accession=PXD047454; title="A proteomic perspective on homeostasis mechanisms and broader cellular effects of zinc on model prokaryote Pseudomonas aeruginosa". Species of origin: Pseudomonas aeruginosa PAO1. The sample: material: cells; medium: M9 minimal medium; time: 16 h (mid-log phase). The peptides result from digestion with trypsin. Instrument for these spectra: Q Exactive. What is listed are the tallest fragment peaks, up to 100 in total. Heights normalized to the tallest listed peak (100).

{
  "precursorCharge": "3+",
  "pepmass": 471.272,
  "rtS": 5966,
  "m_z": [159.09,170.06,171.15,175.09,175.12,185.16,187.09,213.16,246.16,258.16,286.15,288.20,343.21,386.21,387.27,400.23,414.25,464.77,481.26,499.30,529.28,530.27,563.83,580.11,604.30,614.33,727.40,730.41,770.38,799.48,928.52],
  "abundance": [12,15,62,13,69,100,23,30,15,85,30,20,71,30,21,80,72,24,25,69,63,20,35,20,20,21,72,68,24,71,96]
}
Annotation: [(159.09, "imm W"), (175.12, "y1"), (246.16, "y2"), (258.16, "a2"), (286.15, "b2"), (400.23, "y4"), (464.77, "y9++"), (563.83, "y11++"), (799.48, "y8"), (928.52, "y9")]
Peptide call: VWVVEGTLKPGAR
Estimated probability: 99%
Formula: C65H106N18O17
Protein: DUF1329 domain-containing protein (PA3081, Q9HZC7)
Location: 346-358
Taxon: Pseudomonas aeruginosa
Neutral mass: 1410.794 Da
Probable second peptide in the scan: VLIDIPNR (2+), giving b2 213.16, y3 386.21, y4 499.30, y5 614.33, y6 727.40